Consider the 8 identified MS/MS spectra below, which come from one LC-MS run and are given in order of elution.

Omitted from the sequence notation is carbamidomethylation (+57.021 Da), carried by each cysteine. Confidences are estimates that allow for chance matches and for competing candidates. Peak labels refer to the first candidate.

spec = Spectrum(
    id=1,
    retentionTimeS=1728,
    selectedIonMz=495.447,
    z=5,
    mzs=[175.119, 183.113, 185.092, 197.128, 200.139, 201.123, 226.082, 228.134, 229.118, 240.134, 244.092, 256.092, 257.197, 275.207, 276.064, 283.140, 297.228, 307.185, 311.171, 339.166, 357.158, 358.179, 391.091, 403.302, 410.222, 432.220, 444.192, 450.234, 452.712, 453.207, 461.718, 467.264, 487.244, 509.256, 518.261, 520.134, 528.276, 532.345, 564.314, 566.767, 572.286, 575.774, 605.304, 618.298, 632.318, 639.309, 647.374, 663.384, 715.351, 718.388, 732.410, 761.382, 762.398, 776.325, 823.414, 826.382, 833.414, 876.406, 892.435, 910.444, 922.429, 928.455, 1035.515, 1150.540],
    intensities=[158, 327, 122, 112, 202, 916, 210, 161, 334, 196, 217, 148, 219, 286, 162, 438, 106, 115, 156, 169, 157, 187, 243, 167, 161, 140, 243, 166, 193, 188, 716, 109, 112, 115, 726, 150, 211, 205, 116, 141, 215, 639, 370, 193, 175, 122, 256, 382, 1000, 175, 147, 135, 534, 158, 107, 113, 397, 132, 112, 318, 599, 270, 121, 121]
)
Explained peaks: 275.21 y2 +KK; 403.30 y3 +K; 532.35 y4 +E; 647.37 y5 +D; 762.40 y6 +D; 922.43 y7 +C; 461.72 y7++; 1035.52 y8 +L; 518.26 y8++; 1150.54 y9 +D; 575.77 y9++; 632.32 y10++ +L; 244.09 b2 +EN; 928.46 b8; 257.20 y2-H2O; 452.71 y7-H2O++; 453.21 y7-NH3++; 509.26 y8-H2O++; 566.77 y9-H2O++; 226.08 b2-H2O; 339.17 b3-H2O; 467.26 b4-H2O; 564.31 b5-H2O; 663.38 b6-H2O; 823.41 b7-H2O; 910.44 b8-H2O; 185.09 int SP; 197.13 int PV; 200.14 int NL-CO; 201.12 int LD-CO; 228.13 int NL; 229.12 int LD; 276.06 int CD; 283.14 int PAN; 357.16 int PVC; 391.09 int CDD; 444.19 int PVCS; 520.13 int CDDE
Best match: ENLKPVCSPANLDLCDDEKKK (firm)

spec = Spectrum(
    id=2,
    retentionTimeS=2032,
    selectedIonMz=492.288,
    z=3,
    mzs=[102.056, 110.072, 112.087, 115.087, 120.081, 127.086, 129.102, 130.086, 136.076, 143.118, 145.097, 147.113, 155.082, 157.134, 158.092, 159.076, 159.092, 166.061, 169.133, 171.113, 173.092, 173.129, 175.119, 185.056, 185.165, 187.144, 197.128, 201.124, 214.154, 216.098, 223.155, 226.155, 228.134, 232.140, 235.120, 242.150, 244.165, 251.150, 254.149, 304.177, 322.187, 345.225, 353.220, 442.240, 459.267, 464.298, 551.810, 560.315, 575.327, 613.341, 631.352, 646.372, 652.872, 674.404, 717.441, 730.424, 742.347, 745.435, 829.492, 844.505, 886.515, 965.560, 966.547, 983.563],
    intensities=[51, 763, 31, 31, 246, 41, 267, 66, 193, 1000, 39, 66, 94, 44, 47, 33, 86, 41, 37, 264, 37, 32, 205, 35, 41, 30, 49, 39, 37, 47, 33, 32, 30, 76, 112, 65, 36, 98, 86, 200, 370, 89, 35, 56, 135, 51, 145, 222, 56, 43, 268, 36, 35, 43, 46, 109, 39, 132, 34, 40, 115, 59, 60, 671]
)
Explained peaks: 175.12 y1 +R; 232.14 y2 +G; 345.23 y3 +L; 459.27 y4 +N; 560.32 y5 +T; 631.35 y6 +A; 730.42 y7 +V; 829.49 y8 +V; 886.52 y9 +G; 983.56 y10 +P; 652.87 y13++ +ALH; 171.11 b2 +AV; 242.15 b3 +A; 646.37 b7; 745.44 b8 +V; 844.51 b9 +V; 158.09 y1-NH3; 442.24 y4-NH3; 613.34 y6-H2O; 965.56 y10-H2O; 551.81 y11-H2O++; 143.12 a2; 214.15 a3; 717.44 a8; 127.09 int PG-CO; 145.10 int AT-CO; 155.08 int PG; 173.09 int AT; 216.10 int TN; 223.16 int LH-CO; 228.13 int NL; 235.12 int HP; 251.15 int LH; 254.15 int PGV; 322.19 int ALH; 353.22 int PGVV; 110.07 immonium H; 112.09 immonium R-NH3
Best match: AVALHPGVVATNLGR (firm)

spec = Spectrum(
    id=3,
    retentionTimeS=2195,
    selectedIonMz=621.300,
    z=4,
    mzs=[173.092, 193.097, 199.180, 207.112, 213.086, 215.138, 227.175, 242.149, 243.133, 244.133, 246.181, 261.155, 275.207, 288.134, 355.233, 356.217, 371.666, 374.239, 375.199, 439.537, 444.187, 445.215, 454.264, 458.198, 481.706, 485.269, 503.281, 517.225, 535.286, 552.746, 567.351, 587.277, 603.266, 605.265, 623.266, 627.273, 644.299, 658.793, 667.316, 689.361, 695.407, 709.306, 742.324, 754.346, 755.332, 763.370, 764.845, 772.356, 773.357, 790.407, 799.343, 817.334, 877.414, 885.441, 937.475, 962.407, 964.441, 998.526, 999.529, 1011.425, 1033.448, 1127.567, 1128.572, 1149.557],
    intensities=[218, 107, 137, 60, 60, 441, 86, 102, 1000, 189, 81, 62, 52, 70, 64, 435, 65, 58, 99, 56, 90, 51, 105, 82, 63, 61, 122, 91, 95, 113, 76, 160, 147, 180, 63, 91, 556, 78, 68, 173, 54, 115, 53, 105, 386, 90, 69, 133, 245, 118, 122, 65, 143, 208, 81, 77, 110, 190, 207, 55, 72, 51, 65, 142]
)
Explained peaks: 246.18 y2 +VK; 374.24 y3 +Q; 503.28 y4 +E; 689.36 y5 +W; 790.41 y6 +T; 937.48 y7 +F; 1149.56 y9 +PD; 877.41 y14++; 535.29 b5; 667.32 b12++; 445.22 b12+++; 773.36 b14++ +PD; 485.27 y4-H2O; 764.85 b14-NH3++
Best match: KTAAYGHFGREDPDFTWEQVK (good)

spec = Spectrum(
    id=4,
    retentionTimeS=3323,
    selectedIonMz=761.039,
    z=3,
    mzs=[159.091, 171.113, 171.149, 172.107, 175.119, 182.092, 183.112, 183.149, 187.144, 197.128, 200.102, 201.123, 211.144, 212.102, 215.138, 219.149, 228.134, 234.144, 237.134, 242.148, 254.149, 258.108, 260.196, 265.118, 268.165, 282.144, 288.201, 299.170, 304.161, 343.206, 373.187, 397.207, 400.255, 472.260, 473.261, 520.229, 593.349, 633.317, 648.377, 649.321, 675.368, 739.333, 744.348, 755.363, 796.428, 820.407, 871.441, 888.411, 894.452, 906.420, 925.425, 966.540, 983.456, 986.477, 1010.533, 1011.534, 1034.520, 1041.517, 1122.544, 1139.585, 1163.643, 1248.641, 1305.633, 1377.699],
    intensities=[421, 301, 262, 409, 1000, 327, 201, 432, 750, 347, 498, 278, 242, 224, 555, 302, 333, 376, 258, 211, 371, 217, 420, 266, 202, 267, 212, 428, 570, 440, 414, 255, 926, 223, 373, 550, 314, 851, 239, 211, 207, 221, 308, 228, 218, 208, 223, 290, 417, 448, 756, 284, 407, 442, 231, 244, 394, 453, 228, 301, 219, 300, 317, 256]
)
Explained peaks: 260.20 y2 +LK; 649.32 y5 +MEE; 906.42 y7 +EQ; 1034.52 y8 +K; 1248.64 y10 +TL; 1377.70 y11 +E; 1041.52 y17++; 200.10 b2 +QA; 299.17 b3 +V; 888.41 y7-H2O; 983.46 y16-NH3++; 182.09 b2-H2O; 282.14 b3-NH3; 739.33 b7-H2O; 744.35 b13-NH3++; 172.11 a2; 755.36 precursor-NH3+++
Best match: QAVQTDNFETLKEQMEELK (good)

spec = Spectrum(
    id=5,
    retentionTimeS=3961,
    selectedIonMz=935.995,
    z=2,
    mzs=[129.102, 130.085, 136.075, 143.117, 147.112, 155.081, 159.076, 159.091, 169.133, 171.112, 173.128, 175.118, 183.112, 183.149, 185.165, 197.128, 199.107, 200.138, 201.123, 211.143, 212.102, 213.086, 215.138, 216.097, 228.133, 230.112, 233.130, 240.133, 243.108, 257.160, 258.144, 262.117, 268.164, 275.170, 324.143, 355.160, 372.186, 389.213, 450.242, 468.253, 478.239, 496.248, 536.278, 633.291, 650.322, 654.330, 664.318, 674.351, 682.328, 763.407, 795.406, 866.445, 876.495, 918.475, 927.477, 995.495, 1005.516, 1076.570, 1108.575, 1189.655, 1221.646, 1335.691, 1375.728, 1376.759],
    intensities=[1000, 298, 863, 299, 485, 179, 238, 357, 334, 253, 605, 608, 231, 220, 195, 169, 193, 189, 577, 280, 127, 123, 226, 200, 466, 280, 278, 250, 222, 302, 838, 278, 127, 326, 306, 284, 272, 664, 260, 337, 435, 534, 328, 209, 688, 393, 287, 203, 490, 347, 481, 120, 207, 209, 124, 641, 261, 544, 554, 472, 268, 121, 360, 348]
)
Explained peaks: 147.11 y1 +K; 275.17 y2 +Q; 389.21 y3 +N; 536.28 y4 +F; 650.32 y5 +N; 763.41 y6 +I; 876.50 y7 +I; 1076.57 y9 +AE; 1189.66 y10 +L; 1375.73 y11 +W; 201.12 b2 +TV; 258.14 b3 +G; 496.25 b5 +TH; 682.33 b6 +W; 795.41 b7 +L; 866.45 b8 +A; 995.50 b9 +E; 1108.58 b10 +I; 1221.65 b11 +I; 1335.69 b12 +N; 129.10 y1-H2O; 130.09 y1-NH3; 257.16 y2-H2O; 372.19 y3-NH3; 633.29 y5-NH3; 183.11 b2-H2O; 240.13 b3-H2O; 478.24 b5-H2O; 664.32 b6-H2O; 173.13 a2; 468.25 a5; 654.33 a6; 927.48 precursor-NH3++; 159.08 int GT; 200.14 int IN-CO; 228.13 int IN; 243.11 int NQ; 262.12 int NF; 324.14 int HW; 159.09 immonium W
Best match: TVGTHWLAEIINFNQK (firm)

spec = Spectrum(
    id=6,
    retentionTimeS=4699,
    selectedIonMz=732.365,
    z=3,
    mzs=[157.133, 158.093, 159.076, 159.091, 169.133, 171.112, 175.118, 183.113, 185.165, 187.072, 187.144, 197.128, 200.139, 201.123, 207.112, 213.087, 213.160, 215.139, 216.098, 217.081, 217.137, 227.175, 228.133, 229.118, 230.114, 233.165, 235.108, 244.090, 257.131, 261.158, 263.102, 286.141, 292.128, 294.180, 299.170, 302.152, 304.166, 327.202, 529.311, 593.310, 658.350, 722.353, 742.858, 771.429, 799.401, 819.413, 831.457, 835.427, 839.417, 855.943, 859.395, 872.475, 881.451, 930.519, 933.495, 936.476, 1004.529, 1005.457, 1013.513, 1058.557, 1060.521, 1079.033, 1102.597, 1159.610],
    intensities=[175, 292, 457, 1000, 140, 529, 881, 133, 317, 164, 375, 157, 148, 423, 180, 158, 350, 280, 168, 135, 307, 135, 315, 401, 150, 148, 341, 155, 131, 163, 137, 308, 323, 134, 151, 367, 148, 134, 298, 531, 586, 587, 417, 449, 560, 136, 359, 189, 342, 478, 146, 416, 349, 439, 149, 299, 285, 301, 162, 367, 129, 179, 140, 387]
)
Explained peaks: 175.12 y1 +R; 593.31 y5; 722.35 y6 +E; 835.43 y7 +I; 936.48 y8 +T; 171.11 b2 +AV; 302.15 b3 +M; 859.40 b8; 158.09 y1-NH3; 529.31 y5-CH4SO; 658.35 y6-CH4SO; 771.43 y7-CH4SO; 1058.56 y9-CH4SO; 1159.61 y10-CH4SO; 159.09 immonium W
Best match: AVMITNDNITWTIETLM(+15.99)GR (good)

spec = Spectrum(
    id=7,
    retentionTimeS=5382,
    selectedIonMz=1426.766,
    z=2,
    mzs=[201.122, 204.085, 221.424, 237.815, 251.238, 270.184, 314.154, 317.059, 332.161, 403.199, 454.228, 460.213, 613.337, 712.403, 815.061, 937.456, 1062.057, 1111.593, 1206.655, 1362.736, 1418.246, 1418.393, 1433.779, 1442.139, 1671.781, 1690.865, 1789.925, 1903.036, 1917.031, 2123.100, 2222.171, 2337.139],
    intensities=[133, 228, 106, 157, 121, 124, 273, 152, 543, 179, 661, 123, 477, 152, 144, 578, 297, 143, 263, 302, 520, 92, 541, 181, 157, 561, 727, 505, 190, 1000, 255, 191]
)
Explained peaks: 454.23 y4; 937.46 y9; 1206.66 y11 +RL; 1362.74 y13 +GV; 1433.78 y14 +A; 1690.87 y16 +QE; 1789.93 y17 +V; 1903.04 y18 +L; 2123.10 y20 +GY; 1062.06 y20++; 2222.17 y21 +V; 1111.59 y21++; 201.12 b2 +IS; 613.34 b6-H2O; 712.40 b7-H2O; 1418.25 precursor-NH3++; 332.16 int M(+15.99)LA
Best match: ISM(+15.99)LAVVGYLVQEAGVRLPGTIDYSGK (good)

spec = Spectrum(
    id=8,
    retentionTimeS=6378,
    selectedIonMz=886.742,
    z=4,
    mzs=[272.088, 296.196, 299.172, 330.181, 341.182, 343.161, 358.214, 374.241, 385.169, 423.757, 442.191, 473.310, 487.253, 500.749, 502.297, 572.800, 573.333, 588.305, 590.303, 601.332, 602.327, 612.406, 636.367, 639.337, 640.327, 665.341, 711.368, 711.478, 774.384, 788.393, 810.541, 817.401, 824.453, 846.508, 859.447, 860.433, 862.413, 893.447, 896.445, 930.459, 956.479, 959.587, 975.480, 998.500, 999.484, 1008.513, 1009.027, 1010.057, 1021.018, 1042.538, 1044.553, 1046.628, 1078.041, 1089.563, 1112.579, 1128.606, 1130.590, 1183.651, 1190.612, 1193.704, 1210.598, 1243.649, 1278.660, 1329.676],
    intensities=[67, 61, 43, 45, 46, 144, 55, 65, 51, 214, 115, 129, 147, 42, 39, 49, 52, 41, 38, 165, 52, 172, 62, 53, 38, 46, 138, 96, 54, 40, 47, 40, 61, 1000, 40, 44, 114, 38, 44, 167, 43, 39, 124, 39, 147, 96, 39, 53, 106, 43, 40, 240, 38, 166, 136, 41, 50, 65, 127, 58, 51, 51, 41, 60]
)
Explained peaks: 374.24 y4; 473.31 y5 +V; 636.37 y6 +Y; 846.51 y8 +PL; 423.76 y8++; 959.59 y9 +I; 1046.63 y10 +S; 1193.70 y11 +F; 296.20 b3 +VVP; 1128.61 b10; 341.18 int PDK; 343.16 int LND; 358.21 int PLF; 487.25 int PLFE; 588.31 int PLFET; 601.33 int PLYVGA; 711.37 int PDKLEQ
Best match: VVPLFETLNDLTNAPDKLEQLFSIPLYVGAVK (good)
Likely co-fragmented peptide: IPVEYWAASLFVASFIECANIQK (3+), giving 502.30 y4; 573.33 y5; 862.41 y7; 1130.59 b10

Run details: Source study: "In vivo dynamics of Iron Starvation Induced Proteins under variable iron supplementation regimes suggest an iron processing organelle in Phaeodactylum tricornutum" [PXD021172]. The sample was taken from Phaeodactylum tricornutum. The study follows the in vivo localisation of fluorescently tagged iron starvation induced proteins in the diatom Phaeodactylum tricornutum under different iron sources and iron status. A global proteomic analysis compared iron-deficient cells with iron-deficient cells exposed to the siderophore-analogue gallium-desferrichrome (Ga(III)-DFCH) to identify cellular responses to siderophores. Recorded for this sample: material: cells. Protease for the digest: trypsin. Instrument | Q Exactive Plus.